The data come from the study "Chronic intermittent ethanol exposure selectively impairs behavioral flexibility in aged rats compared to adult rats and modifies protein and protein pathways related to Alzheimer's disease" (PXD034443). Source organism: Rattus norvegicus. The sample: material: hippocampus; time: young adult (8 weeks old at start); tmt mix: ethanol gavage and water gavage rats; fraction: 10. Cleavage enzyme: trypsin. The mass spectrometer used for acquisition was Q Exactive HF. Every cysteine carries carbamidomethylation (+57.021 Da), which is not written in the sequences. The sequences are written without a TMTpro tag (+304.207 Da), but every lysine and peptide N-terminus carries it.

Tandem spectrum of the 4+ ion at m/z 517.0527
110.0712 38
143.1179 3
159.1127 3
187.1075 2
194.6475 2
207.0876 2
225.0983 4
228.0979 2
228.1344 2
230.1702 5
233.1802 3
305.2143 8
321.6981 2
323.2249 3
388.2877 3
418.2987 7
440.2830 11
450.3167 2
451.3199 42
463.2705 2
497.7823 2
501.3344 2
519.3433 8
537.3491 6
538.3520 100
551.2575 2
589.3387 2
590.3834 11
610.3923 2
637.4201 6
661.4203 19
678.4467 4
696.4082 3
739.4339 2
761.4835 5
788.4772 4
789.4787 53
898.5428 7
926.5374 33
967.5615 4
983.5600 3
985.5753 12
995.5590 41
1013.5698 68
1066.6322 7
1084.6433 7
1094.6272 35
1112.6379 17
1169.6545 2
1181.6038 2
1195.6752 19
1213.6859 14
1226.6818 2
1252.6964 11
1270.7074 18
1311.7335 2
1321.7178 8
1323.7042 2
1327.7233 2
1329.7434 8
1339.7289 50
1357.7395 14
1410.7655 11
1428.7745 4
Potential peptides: {"ITAAQHSVTGSAVSK": "confident"}
Mods: only the fixed ones | Monoisotopic mass: 2064.1824 Da | Precursor error: -0.4 ppm | Matched intensity: 87% | Bonds covered: 14 of 14 | From protein: Phosphatidylinositol-binding clathrin assembly protein (Picalm, O55012) | Residues: 10-24 | Taxon: Rattus norvegicus | Order taken from the database: none
Identified fragments: 451.32 = y1, 538.35 = y2, 637.42 = y3, 418.30 = b1, 519.34 = b2, 590.38 = b3, 661.42 = b4, 789.48 = b5, 926.54 = b6, 1013.57 = b7, 1112.64 = b8, 1213.69 = b9, 1270.71 = b10, 1357.74 = b11, 1428.77 = b12, 501.33 = b2-H2O, 995.56 = b7-H2O, 1094.63 = b8-H2O, 1195.68 = b9-H2O, 1252.70 = b10-H2O, 1339.73 = b11-H2O, 1410.77 = b12-H2O, 761.48 = a5, 898.54 = a6, 985.58 = a7, 1084.64 = a8, 1329.74 = a11, 159.11 = internal SV-CO, 187.11 = internal SV, 207.09 = internal HS-H2O, 225.10 = internal HS, 110.07 = imm H, 305.21 = whole tag